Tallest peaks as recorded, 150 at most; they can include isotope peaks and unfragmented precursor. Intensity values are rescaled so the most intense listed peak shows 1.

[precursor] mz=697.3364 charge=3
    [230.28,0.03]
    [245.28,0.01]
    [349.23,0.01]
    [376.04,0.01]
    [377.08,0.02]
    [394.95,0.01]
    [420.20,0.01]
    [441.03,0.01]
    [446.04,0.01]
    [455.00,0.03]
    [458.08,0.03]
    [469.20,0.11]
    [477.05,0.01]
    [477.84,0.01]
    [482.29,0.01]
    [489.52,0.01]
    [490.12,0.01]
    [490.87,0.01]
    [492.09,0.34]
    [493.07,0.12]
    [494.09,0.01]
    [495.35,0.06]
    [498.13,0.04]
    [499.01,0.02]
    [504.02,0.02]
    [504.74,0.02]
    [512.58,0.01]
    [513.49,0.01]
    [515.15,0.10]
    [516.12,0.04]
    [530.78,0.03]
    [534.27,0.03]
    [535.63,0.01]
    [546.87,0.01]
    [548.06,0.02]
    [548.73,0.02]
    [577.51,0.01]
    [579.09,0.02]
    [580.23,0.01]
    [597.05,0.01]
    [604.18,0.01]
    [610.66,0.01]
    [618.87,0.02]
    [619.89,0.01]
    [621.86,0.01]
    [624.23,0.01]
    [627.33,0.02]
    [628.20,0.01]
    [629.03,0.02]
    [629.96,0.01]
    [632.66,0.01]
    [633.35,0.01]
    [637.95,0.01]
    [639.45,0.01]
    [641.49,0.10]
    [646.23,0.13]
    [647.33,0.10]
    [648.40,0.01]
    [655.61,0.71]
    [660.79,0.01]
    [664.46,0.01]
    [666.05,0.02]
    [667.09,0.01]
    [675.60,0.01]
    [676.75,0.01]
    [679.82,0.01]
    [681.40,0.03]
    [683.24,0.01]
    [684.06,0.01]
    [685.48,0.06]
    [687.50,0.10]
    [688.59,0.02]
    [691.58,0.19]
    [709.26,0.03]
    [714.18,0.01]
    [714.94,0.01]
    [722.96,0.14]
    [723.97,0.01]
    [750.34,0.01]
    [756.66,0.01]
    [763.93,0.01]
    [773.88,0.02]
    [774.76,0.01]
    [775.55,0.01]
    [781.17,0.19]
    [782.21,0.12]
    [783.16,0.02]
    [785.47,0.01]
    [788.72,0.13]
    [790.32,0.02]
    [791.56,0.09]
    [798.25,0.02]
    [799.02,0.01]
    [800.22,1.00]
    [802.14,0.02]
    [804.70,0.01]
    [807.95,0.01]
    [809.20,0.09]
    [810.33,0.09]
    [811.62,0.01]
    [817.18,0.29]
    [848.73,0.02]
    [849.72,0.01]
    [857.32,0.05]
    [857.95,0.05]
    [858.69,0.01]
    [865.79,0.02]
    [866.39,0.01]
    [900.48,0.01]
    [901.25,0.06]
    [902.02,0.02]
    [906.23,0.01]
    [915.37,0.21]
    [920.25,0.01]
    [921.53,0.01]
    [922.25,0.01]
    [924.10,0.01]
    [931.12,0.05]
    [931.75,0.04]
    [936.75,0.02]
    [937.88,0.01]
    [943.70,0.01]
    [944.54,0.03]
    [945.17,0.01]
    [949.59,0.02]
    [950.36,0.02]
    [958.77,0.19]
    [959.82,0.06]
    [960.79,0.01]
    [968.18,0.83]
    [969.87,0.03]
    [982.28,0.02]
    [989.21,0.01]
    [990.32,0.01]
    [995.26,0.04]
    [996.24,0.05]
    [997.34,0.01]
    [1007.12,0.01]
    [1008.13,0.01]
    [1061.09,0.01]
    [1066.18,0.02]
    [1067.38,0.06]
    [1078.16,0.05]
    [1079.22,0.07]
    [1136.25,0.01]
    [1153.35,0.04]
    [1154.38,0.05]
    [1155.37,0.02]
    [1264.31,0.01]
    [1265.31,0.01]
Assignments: 377.08 b1, 458.08 y4, 469.20 b6 2+, 492.09 b2, 493.07 b2 M+1, 515.15 y5, 516.12 y5 M+1, 548.06 b8 2+, 641.49 b9 2+, 646.23 y6, 655.61 y11 2+, 666.05 b4, 667.09 b4 M+1, 691.58 precursor-H2O 3+, 722.96 b10 2+, 781.17 b5, 782.21 b5 M+1, 788.72 b11 2+, 800.22 y14 2+, 809.20 y7, 817.18 b12 2+, 857.32 y15 2+, 915.37 b14 2+, 958.77 b15 2+, 995.26 y8, 1153.35 y10
Likeliest peptide: (tmt)-FDSSDRSAWYMGPVSR (confidence 99%)
Modifications: a TMT 6/10/11-plex tag on the N-terminus
Elemental formula: C89[13C]4H137N24[15N]O28S
Explained intensity: 57%
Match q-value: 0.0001
Taxon: Homo sapiens
Neutral mass: 2088.987 Da
Stretches of unproven order: S7-A8, P13-V14

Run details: The sample is from Homo sapiens. Experimental condition: strain: WM3918; material: melanoma cells; genotype: CRKL overexpression; extract: anti-V5 immunoprecipitation; multiplexed groups: V5-tagged CRKL bait (6 replicates) and untagged CRKL control (5 replicates). Proteins were digested with trypsin. MS2 spectra: CID, acquired on Orbitrap Fusion Lumos. Expect fragment mass errors of up to 0.5 m/z.